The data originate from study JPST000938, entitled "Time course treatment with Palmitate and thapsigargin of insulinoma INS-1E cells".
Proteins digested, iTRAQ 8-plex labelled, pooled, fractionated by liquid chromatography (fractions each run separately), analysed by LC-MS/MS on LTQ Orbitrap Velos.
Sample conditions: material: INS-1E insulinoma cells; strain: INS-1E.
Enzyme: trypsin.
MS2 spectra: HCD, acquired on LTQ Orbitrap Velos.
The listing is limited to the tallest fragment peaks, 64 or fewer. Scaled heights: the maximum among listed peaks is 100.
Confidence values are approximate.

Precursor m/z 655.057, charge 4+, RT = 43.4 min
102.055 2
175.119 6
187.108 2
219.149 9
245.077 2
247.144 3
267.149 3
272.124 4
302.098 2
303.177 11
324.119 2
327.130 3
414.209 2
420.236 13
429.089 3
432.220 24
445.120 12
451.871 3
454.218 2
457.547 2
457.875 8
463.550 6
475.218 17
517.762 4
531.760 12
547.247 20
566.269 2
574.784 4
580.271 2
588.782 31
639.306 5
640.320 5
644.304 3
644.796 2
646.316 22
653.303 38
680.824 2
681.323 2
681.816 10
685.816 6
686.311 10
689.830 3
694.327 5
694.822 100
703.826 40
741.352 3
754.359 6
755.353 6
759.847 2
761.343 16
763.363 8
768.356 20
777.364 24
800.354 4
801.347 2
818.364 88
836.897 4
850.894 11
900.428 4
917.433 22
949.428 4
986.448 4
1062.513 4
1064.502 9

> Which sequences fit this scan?
[+304.2054]-N[+0.9840]GYHGDLNETFFVGDVDEGAR
Conf.: 0.99

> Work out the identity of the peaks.
102.055 [immonium E], 175.119 [y1], 219.149 [internal FV-28], 245.077 [internal DE], 247.144 [internal FV], 272.124 [internal VGD], 302.098 [internal DEG], 303.177 [y3], 414.209 [y4-18], 420.236 [b1], 432.220 [y4], 475.218 [b6^2+], 531.760 [b7^2+], 547.247 [y5], 580.271 [b8-17^2+], 588.782 [b8^2+], 640.320 [b3], 644.304 [b9-18^2+], 644.796 [b9-17^2+], 646.316 [y6], 653.303 [b9^2+], 694.822 [b10-18^2+], 703.826 [b10^2+], 761.343 [y7], 768.356 [b11-18^2+], 800.354 [y8-18], 801.347 [y8-18 13C], 818.364 [y8], 850.894 [b12^2+], 900.428 [b13^2+], 917.433 [y9], 949.428 [b6], 986.448 [b15^2+], 1062.513 [b7], 1064.502 [y10]

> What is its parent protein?
Methionine aminopeptidase (Metap1, D3ZE72, Rattus norvegicus), residues 258 to 278.

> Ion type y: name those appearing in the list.
y1, y3, y4, y5, y6, y7, y8, y9 and y10.

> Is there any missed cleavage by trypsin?
Zero missed sites.

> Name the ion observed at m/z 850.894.
The peak at m/z 850.894 comes from b12^2+, that is, the first 12 residues (NGYHGDLNETFF), charge 2+.